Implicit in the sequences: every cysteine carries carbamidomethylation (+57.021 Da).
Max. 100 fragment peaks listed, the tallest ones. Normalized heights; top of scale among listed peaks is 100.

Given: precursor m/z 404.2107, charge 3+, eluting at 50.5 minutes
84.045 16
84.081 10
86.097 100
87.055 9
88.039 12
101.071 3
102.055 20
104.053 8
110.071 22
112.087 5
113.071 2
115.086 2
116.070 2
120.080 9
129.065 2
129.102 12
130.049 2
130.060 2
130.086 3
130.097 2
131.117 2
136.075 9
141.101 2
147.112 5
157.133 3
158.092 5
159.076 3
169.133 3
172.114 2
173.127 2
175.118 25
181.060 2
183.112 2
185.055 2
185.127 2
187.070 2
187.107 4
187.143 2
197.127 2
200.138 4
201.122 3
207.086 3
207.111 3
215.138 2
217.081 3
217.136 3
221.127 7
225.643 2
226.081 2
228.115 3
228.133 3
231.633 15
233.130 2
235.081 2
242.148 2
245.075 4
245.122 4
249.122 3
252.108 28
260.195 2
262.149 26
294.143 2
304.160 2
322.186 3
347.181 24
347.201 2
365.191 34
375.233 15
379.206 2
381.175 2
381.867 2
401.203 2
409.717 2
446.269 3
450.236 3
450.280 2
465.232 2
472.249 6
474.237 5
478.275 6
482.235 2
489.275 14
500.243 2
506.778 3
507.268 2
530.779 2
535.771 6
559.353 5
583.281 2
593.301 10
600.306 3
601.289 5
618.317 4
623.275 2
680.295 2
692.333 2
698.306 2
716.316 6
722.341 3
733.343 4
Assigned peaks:
84.045  immonium E-H2O
86.097  immonium L/I
87.055  immonium N
88.039  immonium D
102.055  immonium E
110.071  immonium H
112.087  immonium R-NH3
158.092  y1-NH3
173.127  int. LS-CO
175.118  y1
183.112  int. LS-H2O
200.138  int. NL-CO
201.122  int. LS
217.081  int. DE-CO
228.133  int. NL
235.081  b2-NH3
245.075  int. DE
245.122  y2-NH3
252.108  b2
262.149  y2
347.181  b3-H2O
365.191  b3
375.233  y3
450.280  a4
472.249  y4-NH3
478.275  b4
489.275  y4
593.301  b5
600.306  y5-H2O
601.289  y5-NH3
618.317  y5
716.316  y6-NH3
722.341  b6
733.343  y6
Ranking: {"HNLLDENLSR": "99%"}
Molecular formula: C50H83N17O18
Monoisotopic mass: 1209.6102 Da
Error: +0.1 ppm
Matched intensity: 67%
Cleavages seen: 8 of 9
From protein: Desmoplakin b (LOC115591463, A0A671W225)
Species: Sparus aurata
Order not shown by the fragments: H1-N2

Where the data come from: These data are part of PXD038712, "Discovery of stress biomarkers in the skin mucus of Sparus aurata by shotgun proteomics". The sample was prepared from Sparus aurata. Recorded for this sample: material: skin mucus; treatment: hypoxia. Proteolysis: trypsin. Recorded on Q Exactive.